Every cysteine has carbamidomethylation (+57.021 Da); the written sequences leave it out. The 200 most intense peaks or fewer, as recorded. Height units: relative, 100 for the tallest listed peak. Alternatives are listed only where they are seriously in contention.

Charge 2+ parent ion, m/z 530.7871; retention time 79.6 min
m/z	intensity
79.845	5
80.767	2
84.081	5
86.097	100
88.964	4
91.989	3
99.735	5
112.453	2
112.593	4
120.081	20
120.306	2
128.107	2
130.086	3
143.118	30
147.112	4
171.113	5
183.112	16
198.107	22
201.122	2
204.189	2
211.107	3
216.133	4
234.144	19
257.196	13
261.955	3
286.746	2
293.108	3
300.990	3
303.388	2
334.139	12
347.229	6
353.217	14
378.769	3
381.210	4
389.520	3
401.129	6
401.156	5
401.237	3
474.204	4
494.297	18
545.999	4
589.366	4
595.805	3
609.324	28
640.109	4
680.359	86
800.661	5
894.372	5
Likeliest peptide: [Gln->pyro-Glu]-QVGLADFLSK 99%
Modified residues: cyclisation to pyroglutamate on the N-terminus | Theoretical neutral mass: 1059.5601 Da | Precursor mass error: -0.4 ppm | Matched intensity: 74% | Protein match: T-complex protein 1 subunit theta (G4VPS5) | Position in protein: 172-181 | Observed mass: 1059.560 Da
Peak labels: {"147.112": "y_1", "234.144": "y_2", "347.229": "y_3", "494.297": "y_4", "609.324": "y_5", "680.359": "y_6", "211.107": "b_2", "381.210": "b_4", "130.086": "y_1-NH3", "216.133": "y_2-H2O", "183.112": "a_2", "353.217": "a_4", "143.118": "internal GL-CO", "171.113": "internal GL", "201.122": "internal LS", "334.139": "internal ADF", "84.081": "imm(K-NH3)", "86.097": "imm(L/I)", "120.081": "imm(F)"}

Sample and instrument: Taxonomy: Schistosoma mansoni. The protease here was trypsin. The peptides were measured on Q Exactive HF.